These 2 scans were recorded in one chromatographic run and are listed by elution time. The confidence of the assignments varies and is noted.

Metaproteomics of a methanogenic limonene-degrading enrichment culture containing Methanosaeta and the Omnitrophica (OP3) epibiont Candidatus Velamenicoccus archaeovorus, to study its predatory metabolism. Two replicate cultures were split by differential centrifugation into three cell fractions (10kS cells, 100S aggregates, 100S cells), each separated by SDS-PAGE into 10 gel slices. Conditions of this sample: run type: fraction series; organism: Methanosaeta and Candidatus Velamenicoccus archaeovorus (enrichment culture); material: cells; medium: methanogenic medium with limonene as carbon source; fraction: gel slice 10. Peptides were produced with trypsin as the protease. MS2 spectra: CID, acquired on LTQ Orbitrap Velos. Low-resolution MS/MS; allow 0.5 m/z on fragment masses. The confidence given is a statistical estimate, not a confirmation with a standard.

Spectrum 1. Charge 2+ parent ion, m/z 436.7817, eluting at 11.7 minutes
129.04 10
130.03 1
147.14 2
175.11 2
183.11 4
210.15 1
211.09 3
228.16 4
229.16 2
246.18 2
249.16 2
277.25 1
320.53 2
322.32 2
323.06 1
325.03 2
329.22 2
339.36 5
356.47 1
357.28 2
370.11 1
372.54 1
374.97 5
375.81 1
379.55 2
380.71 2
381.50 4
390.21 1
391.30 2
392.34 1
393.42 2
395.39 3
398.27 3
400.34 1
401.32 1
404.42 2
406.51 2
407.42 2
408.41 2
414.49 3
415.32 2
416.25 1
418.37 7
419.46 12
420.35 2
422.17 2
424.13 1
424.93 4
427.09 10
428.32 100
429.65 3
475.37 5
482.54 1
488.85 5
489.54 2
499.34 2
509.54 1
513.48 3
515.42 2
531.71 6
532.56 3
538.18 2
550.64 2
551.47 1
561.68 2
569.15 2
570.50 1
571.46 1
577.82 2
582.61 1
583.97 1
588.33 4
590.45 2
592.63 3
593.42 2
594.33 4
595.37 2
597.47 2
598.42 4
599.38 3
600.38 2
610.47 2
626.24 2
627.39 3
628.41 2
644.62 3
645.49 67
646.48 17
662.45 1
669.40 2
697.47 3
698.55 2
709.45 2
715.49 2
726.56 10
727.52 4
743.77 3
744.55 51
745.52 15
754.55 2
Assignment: KVLSLGQK
Certainty: leaning
Runners-up: KVIANISK (doubtful); LNEKLKK (doubtful)
Fragment matches (top candidate): y1+ (147.14), y6+ (645.49), y7+ (744.55), b2+ (228.16), b6+ (598.42), b7+ (726.56), y6-H2O+ (627.39), b7-NH3+ (709.45), y6+ iso1 (646.48), y7+ iso1 (745.52)

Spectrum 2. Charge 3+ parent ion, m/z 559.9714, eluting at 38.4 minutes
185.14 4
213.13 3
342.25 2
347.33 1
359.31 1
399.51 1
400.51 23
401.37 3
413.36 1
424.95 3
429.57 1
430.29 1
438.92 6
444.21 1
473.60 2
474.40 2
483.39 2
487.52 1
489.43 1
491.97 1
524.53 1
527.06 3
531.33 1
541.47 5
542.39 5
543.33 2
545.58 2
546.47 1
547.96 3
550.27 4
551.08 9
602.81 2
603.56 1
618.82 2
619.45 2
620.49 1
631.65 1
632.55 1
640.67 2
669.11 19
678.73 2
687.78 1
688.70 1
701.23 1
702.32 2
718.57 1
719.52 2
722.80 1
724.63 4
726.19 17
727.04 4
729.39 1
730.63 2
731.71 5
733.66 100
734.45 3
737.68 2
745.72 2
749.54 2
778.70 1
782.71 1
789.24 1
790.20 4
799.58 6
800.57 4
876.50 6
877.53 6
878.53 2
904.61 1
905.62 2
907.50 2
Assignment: VIEGGSGLFIAM[+15.9949]PSRK
Certainty: leaning
Fragment matches: y13++ (669.11), y14++ (733.66), y15++ (790.20), b2+ (213.13), y8-H2O++ (474.40), a2+ (185.14)